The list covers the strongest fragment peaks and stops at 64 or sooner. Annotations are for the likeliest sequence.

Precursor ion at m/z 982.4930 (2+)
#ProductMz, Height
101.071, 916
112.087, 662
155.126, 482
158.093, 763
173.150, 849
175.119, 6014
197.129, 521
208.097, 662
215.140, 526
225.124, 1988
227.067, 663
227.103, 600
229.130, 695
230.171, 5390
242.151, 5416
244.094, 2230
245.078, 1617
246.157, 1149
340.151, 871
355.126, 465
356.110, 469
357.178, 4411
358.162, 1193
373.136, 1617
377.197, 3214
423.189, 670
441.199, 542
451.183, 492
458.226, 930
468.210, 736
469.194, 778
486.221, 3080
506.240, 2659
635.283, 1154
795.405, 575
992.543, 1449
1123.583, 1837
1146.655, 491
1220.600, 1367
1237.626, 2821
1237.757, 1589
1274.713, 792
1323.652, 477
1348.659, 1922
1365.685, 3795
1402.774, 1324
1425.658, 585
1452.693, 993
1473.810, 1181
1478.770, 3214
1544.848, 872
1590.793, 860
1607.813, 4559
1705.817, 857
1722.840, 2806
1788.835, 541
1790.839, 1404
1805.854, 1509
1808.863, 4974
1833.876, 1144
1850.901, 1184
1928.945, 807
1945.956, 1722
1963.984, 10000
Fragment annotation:
- 101.071: Q immonium
- 112.087: R-NH3 immonium
- 158.093: y1-NH3
- 175.119: y1
- 225.124: b2-NH3
- 227.067: internal DE-H2O
- 229.130: y2-NH3
- 230.171: intact tag
- 242.151: b2
- 244.094: internal QD
- 245.078: internal DE
- 246.157: y2
- 340.151: b3-NH3
- 355.126: internal QDE-H2O
- 357.178: b3
- 358.162: internal DEI
- 373.136: internal QDE
- 377.197: y3
- 458.226: a4
- 468.210: b4-H2O
- 469.194: b4-NH3
- 486.221: b4
- 506.240: y4
- 635.283: y5
- 795.405: y11-H2O++
- 992.543: y6
- 1123.583: y7
- 1220.600: y8-NH3
- 1237.626: y8
- 1348.659: y9-NH3
- 1365.685: y9
- 1478.770: y10
- 1590.793: y11-NH3
- 1607.813: y11
- 1705.817: y12-NH3
- 1722.840: y12
- 1833.876: y13-NH3
- 1850.901: y13
- 1963.984: parent
Ranking:
1. LQDEIQNMK[TMT6plex]EEMAR (0.99)
Modifications: a TMT 6/10/11-plex tag on K9
Explained intensity: 78%
Backbone bonds with an ion: 13 of 13
Taxon: Homo sapiens
Neutral mass: 1962.971 Da

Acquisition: Sample from Homo sapiens. Sample details: strain: iPSC line with NKX2-1 GFP and SFTPC tdTomato reporters; material: iPSC-derived alveolar epithelial type 2 cells; genotype: doxycycline-inducible KRAS G12D in AAVS1; extract: whole proteome; tmt mix: doxycycline vs vehicle. The digestion used trypsin. The measurements were made on Q Exactive HF-X. The peak lists were processed by MaxQuant, which moves fragments of known charge to their 1+ m/z.